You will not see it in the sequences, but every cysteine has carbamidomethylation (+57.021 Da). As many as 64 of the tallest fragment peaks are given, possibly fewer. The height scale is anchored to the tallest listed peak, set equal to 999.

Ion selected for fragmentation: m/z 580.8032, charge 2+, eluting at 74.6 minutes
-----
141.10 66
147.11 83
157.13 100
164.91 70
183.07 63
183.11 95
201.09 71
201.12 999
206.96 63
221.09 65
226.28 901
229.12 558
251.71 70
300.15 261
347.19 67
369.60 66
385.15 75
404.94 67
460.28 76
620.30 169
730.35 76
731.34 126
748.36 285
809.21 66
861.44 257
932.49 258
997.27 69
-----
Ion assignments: {"y1 +K": 147.11, "y3 +AE": 347.19, "y4 +L": 460.28, "y5 +C": 620.30, "y6 +Q": 748.36, "y7 +L": 861.44, "y8 +A": 932.49, "b2 +DL": 229.12, "b3 +A": 300.15, "y6-H2O": 730.35, "y6-NH3": 731.34, "a2": 201.12, "internal AE-H2O": 183.07, "internal AE": 201.09}
Peptide: DLALQCLAEK
Posterior probability: 99%
Formula: C49H85N13O17S | Calculated monoisotopic mass: 1159.5907 Da | Precursor error: +1.0 ppm | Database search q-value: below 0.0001 | Precursor neutral mass: 1159.592 Da

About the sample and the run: The study's record names Synechocystis sp. PCC 6803 and Chlamydomonas reinhardtii. Conditions of this sample: extract: co-immunoprecipitation eluate, in-gel trypsin digest. The proteins underwent trypsin digestion. For these spectra the fragmentation method was HCD.